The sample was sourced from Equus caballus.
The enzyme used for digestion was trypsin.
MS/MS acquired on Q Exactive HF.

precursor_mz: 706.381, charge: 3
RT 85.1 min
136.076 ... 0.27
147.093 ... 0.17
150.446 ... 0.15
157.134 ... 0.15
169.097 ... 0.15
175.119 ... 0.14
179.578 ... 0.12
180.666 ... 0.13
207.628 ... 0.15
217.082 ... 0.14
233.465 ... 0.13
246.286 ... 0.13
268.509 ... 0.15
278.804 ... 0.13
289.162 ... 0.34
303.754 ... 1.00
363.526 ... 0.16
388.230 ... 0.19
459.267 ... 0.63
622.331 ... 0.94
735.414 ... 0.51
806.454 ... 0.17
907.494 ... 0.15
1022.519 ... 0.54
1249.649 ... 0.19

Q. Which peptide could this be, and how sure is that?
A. TDSPALVALGAVDTALYAVGGR
Estimated probability: 99%

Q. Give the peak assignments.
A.
136.076: immonium Y
169.097: internal PA
175.119: y1
217.082: b2
289.162: y3
388.230: y4
459.267: y5
622.331: y6
735.414: y7
806.454: y8
907.494: y9
1022.519: y10
1249.649: y13

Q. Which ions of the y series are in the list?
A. y1, y3, y4, y5, y6, y7, y8, y9, y10 and y13.

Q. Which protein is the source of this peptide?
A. C4a anaphylatoxin (LOC100059239, A0A9L0R7H5), residues 593 to 614.